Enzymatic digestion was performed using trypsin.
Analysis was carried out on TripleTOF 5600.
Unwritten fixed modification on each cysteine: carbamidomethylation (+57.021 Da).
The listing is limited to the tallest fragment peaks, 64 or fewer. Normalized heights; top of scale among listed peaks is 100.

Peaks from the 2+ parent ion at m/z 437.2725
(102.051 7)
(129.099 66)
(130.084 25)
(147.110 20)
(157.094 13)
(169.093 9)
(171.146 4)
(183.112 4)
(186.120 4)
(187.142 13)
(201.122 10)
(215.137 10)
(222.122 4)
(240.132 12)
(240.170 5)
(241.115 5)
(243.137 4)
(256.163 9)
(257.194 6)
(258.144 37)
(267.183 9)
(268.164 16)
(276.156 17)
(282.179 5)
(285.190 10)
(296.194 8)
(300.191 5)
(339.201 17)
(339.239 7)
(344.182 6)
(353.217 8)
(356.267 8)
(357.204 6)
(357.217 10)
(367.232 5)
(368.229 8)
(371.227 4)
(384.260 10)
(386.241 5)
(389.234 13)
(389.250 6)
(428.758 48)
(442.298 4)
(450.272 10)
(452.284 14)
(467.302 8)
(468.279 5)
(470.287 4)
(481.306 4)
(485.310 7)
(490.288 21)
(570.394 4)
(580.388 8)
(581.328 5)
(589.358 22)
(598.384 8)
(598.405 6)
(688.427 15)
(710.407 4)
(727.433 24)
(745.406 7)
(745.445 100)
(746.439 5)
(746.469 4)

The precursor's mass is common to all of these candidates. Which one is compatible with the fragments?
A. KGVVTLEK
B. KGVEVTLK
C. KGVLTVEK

Pick A, KGVVTLEK.

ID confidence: 0.99
Peak labels:
147.110 y1
276.156 y2
389.234 y3
490.288 y4
589.358 y5
688.427 y6
745.445 y7
186.120 b2
285.190 b3
384.260 b4
485.310 b5
598.384 b6
727.433 b7
258.144 y2-H2O
371.227 y3-H2O
267.183 b3-H2O
268.164 b3-NH3
367.232 b4-NH3
467.302 b5-H2O
468.279 b5-NH3
580.388 b6-H2O
710.407 b7-NH3
257.194 a3
356.267 a4
570.394 a6
428.758 p-NH3++
183.112 int(VT-H2O)
187.142 int(TL-CO)
201.122 int(VT)
215.137 int(TL)
256.163 int(GVV)
282.179 int(VVT-H2O)
300.191 int(VVT)
344.182 int(TLE)